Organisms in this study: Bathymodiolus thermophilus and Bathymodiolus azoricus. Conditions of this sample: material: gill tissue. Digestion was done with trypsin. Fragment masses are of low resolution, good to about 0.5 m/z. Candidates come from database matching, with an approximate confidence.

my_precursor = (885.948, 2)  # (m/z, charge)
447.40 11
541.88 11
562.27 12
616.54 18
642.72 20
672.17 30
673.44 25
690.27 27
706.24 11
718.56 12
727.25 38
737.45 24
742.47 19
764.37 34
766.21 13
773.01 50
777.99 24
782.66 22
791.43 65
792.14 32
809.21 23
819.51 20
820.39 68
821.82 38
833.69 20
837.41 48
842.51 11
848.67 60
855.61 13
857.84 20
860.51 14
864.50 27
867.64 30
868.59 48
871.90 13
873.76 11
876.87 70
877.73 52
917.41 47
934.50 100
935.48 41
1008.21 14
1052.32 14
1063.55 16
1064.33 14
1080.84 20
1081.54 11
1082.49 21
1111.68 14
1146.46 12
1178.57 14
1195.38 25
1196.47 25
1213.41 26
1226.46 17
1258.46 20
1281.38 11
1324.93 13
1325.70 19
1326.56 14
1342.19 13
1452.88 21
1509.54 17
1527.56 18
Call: LLAMFNFPFKDKENG (0.99)
Formula: C83H123N19O22S; Monoisotopic mass: 1769.8811 Da; Backbone bonds with an ion: 9 of 14; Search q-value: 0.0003; Order taken from the database: M4-F5, N6-P8, F9-K10
What each peak is: [(447.40, "y4"), (562.27, "y5"), (673.44, "b6-NH3 or y6-NH3"), (690.27, "y6 or b6"), (737.45, "y12²⁺"), (773.01, "y13²⁺"), (791.43, "b13²⁺"), (819.51, "b7-H2O or y7-H2O"), (837.41, "y7"), (848.67, "b14²⁺"), (876.87, "prec-H2O²⁺"), (917.41, "b8-NH3 or y8-NH3"), (934.50, "y8 or b8"), (1063.55, "b9-H2O or y9-H2O"), (1081.54, "y9 or b9"), (1178.57, "y10-NH3"), (1195.38, "y10"), (1452.88, "b12")]